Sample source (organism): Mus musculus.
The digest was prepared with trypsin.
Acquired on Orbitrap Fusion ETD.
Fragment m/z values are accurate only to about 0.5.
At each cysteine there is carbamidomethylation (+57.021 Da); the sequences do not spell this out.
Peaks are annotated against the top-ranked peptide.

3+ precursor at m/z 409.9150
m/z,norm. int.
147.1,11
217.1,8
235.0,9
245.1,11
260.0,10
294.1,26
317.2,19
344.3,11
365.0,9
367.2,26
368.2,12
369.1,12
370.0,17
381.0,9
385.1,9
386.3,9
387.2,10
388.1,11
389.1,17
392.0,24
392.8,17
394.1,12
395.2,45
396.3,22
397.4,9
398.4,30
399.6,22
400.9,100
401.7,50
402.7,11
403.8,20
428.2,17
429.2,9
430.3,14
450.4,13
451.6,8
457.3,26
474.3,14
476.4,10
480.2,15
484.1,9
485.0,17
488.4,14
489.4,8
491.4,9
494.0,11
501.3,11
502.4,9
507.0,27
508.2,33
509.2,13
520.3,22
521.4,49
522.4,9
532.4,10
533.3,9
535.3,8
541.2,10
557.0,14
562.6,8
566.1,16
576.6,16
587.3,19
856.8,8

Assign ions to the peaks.
m/z 147.1: y1
m/z 260.0: y2
m/z 317.2: y3
m/z 344.3: y6 2+
m/z 400.9: y7 2+
m/z 428.2: b4
m/z 430.3: y4
m/z 457.3: y8 2+
m/z 485.0: b9 2+
m/z 521.4: y9 2+
m/z 541.2: b5 or b10 2+
m/z 557.0: y10 2+

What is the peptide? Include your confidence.
DAQLIKELGLK, 99%

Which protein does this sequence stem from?
Persulfide dioxygenase ETHE1, mitochondrial (Ethe1, Q9DCM0), residues 61 to 71.